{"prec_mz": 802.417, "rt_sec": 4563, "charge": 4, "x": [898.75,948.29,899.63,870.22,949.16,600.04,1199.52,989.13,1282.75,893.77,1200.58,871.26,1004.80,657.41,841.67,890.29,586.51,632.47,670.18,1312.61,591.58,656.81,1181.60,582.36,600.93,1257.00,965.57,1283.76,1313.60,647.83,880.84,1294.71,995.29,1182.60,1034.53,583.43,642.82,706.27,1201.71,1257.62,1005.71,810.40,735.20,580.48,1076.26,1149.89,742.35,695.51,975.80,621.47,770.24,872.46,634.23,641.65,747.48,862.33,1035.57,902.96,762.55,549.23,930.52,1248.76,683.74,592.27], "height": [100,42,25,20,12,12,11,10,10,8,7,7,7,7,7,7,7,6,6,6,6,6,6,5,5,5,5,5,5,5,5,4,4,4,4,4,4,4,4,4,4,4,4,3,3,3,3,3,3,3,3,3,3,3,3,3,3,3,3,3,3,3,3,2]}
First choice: ELASQHDVDGFLVGGASLKPEFVDIINAKH
P(correct): 99%
Could also be: none close
Molecular formula: C144H224N38O45 | Calculated monoisotopic mass: 3205.6408 Da | Intensity explained: 49% | Cleavages seen: 10 of 29
Fragment ions:
582.36: y5
695.51: y6
810.40: y7
1282.75: y11
870.22: y16^2+
898.75: y17^2+
948.29: y18^2+
893.77: y25^3+
989.13: y28^3+
1199.52: b11
1312.61: b12
1200.58: b11 isotope
1283.76: y11 isotope
1313.60: b12 isotope

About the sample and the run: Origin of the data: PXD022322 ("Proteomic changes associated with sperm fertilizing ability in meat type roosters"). Biological source: Gallus gallus. Sample details: material: spermatozoa. The peptides come from proteins digested with trypsin. The mass spectrometer was LTQ Orbitrap Velos. Low-resolution MS/MS; allow 0.5 m/z on fragment masses.